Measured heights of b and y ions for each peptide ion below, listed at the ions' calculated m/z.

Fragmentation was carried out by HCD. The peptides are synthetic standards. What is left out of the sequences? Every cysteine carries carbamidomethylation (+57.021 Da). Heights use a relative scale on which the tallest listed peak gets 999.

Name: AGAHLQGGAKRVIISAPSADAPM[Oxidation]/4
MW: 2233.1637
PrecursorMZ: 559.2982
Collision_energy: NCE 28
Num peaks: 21
166.053 109 y1
263.106 999 y2
334.143 48 y3
420.583 9 b13 3+
458.277 8 b14 3+
487.288 21 b15 3+
510.967 55 b16 3+
543.318 30 b17 3+
552.963 14 y17 3+
572.329 60 b18 3+
573.828 9 b12 2+
630.370 45 b13 2+
634.350 115 b20 3+
658.029 40 b21 3+
686.912 90 b14 2+
730.428 104 b15 2+
765.947 765 b16 2+
857.989 66 b18 2+
893.508 29 b19 2+
951.021 226 b20 2+
986.540 11 b21 2+

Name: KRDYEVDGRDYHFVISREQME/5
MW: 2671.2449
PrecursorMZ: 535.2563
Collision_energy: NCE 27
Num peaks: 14
148.060 999 y1
279.101 102 y2
453.719 176 b7 2+
512.239 305 b12 3+
561.262 226 b13 3+
563.294 71 b4
589.614 129 y14 3+
594.285 90 b14 3+
617.794 127 b10 2+
699.326 98 b11 2+
767.855 221 b12 2+
779.335 176 y6
798.724 302 b19 3+
892.419 234 y7

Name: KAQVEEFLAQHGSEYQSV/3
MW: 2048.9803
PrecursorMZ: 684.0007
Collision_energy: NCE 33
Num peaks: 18
110.071 430 imm(H)
118.086 510 y1
200.139 116 b2
205.118 999 y2
328.198 67 b3
427.266 123 b4
556.309 80 b5
641.333 104 b11 2+
669.844 193 b12 2+
685.352 138 b6
713.360 148 b13 2+
777.881 726 b14 2+
832.420 207 b7
859.413 252 b15 2+
923.442 94 b16 2+
945.504 70 b8
1016.541 76 b9
1144.600 65 b10

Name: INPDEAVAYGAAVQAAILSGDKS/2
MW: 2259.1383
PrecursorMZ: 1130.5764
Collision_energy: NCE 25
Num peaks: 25
228.134 136 b2
406.193 140 y4
493.225 267 y5
569.257 78 b5
606.309 323 y6
640.294 292 b6
719.393 177 y7
739.362 332 b7
790.430 218 y8
810.399 349 b8
861.468 225 y9
973.463 321 b9
989.526 211 y10
1017.013 999 y21 2+
1074.034 84 y22 2+
1088.595 297 y11
1101.521 216 b11
1159.632 338 y12
1172.558 158 b12
1230.669 219 y13
1271.627 92 b13
1287.690 997 y14
1450.754 558 y15
1521.791 644 y16
1620.859 195 y17

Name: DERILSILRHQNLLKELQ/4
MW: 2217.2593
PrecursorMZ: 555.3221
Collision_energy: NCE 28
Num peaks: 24
147.076 999 y1
245.077 80 b2
260.160 92 y2
314.177 145 b5 2+
357.693 54 b6 2+
454.593 191 b11 3+
492.607 822 b12 3+
514.262 194 b4
517.298 245 y4
530.302 356 b13 3+
548.827 104 b9 2+
567.997 98 b14 3+
617.357 332 b10 2+
630.382 400 y5
653.709 299 b16 3+
681.386 238 b11 2+
691.404 580 b17 3+
696.410 292 y11 2+
714.378 157 b6
738.408 213 b12 2+
752.952 149 y12 2+
796.468 316 y13 2+
851.492 153 b14 2+
857.509 98 y7

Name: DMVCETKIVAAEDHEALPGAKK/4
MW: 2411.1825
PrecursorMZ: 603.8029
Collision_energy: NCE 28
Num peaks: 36
147.113 33 y1
247.075 173 b2
250.663 17 y5 2+
275.208 16 y2
346.143 31 b3
403.266 7 y4
432.683 24 b7 2+
446.233 8 y13 3+
475.775 52 y9 2+
479.256 14 y14 3+
500.319 92 y5
533.288 32 y10 2+
538.759 8 b9 2+
559.649 12 y16 3+
593.332 23 y17 3+
597.809 22 y11 2+
613.403 12 y6
633.328 83 y12 2+
635.216 11 b5
636.346 41 y18 3+
668.846 293 y13 2+
689.690 587 y19 3+
718.381 164 y14 2+
722.712 999 y20 3+
736.264 22 b6
766.392 26 y21 3+
774.923 71 y15 2+
813.483 31 y8
864.359 38 b7
889.494 28 y17 2+
900.401 15 b16 2+
950.542 10 y9
954.015 35 y18 2+
956.943 11 b17 2+
977.443 51 b8
1065.569 9 y10

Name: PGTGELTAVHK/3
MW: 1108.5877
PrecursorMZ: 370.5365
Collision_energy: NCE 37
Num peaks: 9
147.113 574 y1
155.081 551 b2
256.129 334 b3
284.172 999 y2
313.151 296 b4
383.240 185 y3
442.193 594 b5
454.277 290 y4
555.325 270 y5

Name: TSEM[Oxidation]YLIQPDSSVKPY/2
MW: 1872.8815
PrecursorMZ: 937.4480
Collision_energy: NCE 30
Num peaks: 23
182.081 10 y1
189.087 40 b2
279.134 869 y2
318.130 148 b3
407.229 493 y3
465.165 306 b4
506.297 43 y4
593.329 54 y5
628.228 277 b5
680.361 142 y6
741.312 366 b6
795.388 44 y7
846.911 9 b15 2+
854.396 198 b7
892.441 999 y8
982.455 109 b8
1020.500 291 y9
1133.584 401 y10
1246.668 243 y11
1281.567 6 b11
1409.731 139 y12
1467.667 9 b13
1556.766 23 y13

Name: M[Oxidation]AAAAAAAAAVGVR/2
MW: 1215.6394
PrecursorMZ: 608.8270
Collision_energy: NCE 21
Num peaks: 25
175.119 156 y1
219.080 611 b2
274.187 73 y2
290.117 583 b3
331.209 270 y3
361.154 665 b4
430.277 115 y4
432.191 653 b5
501.314 207 y5
503.228 481 b6
572.352 363 y6
574.265 328 b7
643.389 524 y7
645.302 203 b8
714.426 795 y8
716.340 167 b9
785.463 999 y9
787.377 114 b10
856.500 960 y10
886.445 166 b11
927.537 908 y11
943.467 50 b12
998.574 413 y12
1042.535 52 b13
1069.611 77 y13